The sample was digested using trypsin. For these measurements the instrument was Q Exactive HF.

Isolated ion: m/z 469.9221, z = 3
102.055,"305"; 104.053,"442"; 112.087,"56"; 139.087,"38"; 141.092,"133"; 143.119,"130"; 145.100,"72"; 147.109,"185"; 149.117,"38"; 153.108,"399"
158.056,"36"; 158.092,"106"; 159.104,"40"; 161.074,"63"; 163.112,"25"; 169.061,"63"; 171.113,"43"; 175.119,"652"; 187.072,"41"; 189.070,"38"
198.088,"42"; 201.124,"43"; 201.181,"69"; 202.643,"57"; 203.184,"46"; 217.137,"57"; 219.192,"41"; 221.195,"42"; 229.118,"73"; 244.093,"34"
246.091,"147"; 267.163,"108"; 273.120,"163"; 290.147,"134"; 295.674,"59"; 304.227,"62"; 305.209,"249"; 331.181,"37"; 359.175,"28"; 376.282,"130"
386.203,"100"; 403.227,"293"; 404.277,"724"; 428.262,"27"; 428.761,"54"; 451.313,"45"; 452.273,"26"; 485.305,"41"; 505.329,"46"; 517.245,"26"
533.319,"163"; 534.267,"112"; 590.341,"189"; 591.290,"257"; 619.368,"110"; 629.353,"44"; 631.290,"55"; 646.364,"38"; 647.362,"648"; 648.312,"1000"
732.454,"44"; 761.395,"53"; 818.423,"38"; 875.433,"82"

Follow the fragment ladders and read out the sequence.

The precursor, m/z 469.9221 with charge state 3+, has neutral mass 1406.744 Da.

y series (read from the C-terminus; start 19.018, water plus a proton):
y1 175.119: +156.101 = R
y2 290.147: +115.028 = D
y3 403.227: +113.080 = L/I
y4 534.267: +131.040 = M
y5 591.290: +57.023 = G
y6 648.312: +57.022 = G
y7 761.395: +113.083 = L/I
y8 818.423: +57.028 = G
y9 875.433: +57.010 = G
Last y ion to whole peptide (MH+): 532.32 = a gap that fits D + L/I, or E + V, after taking off the terminal +304.21 (order open)

b series, N-terminal end first, starting from the mass of a proton (1.007):
b1 404.277: +403.270 = V with the terminal +304.21
b2 533.319: +129.042 = E
b3 590.341: +57.022 = G
b4 647.362: +57.021 = G

Peptide matched to the spectrum: (itraq8)-VEGGLGGMLDR, computed mass 1406.749 Da. The masses do not tell L from I, so that choice is not read from the ladders.

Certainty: 0.99
Peak identities: 102.055: immonium E, 104.053: immonium M, 112.087: immonium R-17, 143.119: internal-GL-28, 158.092: y1-17, 161.074: internal-GM-28, 169.061: internal-EG-18, 171.113: internal-GL, 175.119: y1, 187.072: internal-EG, 189.070: internal-GM, 201.124: internal-LD-28, 229.118: internal-LD, 244.093: internal-EGG, 246.091: internal-GGM, 273.120: y2-17, 290.147: y2, 305.209: intact tag, 359.175: internal-LGGM, 376.282: a1, 386.203: y3-17, 403.227: y3, 404.277: b1, 505.329: a2, 517.245: y4-17, 533.319: b2, 534.267: y4, 590.341: b3, 591.290: y5, 619.368: a4, 629.353: b4-18, 631.290: y6-17, 647.362: b4, 648.312: y6, 761.395: y7, 818.423: y8, 875.433: y9